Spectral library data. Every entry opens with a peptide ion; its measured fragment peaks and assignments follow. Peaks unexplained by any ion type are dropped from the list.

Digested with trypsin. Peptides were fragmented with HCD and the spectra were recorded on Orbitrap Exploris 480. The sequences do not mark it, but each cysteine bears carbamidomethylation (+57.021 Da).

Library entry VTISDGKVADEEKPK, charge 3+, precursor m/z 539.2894
129.103 87 y1-H2O
147.114 17 y1
173.130 88 a2
183.114 17 b2-H2O
186.125 28 internal GK
187.145 56 internal TI-CO
201.124 64 b2
215.140 14 internal TI
226.156 21 y2-H2O
244.167 95 y2
258.146 10 internal EK
296.198 10 b3-H2O
372.262 12 y3
550.805 32 y10²⁺
608.319 22 y11²⁺
630.350 19 y5
642.829 11 y12-H2O²⁺
651.835 100 y12²⁺
708.379 56 y13²⁺
745.378 19 y6
758.901 39 y14²⁺
816.415 64 y7
915.484 52 y8
1302.658 15 y12
Estimated confidence: almost certain, 99%

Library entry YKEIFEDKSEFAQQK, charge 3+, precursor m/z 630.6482
120.082 13 imm. F
129.103 100 y1-H2O
130.087 4 y1-NH3
136.077 27 imm. Y
147.114 7 y1
215.141 11 internal EI-CO
243.136 6 internal EI
244.131 4 internal DK
257.162 3 y2-H2O
258.147 9 y2-NH3
275.142 4 b2-NH3
275.173 6 y2
277.120 4 internal FE
292.167 10 b2
386.203 3 y3-NH3
392.148 3 internal FED
421.211 9 b3
474.270 6 y4
540.773 5 y9²⁺
596.290 2 y10-H2O²⁺
621.340 9 y5
678.830 11 y11²⁺
735.373 6 y12²⁺
750.385 6 y6
790.891 5 y13-H2O²⁺
791.389 6 y13-H2O²⁺ M+1
799.895 10 y13²⁺
800.397 11 y13²⁺ M+1
837.416 17 y7
863.941 4 y14²⁺
965.515 4 y8
1080.536 5 y9
1209.582 5 y10
1356.653 5 y11
Estimated confidence: almost certain, 99%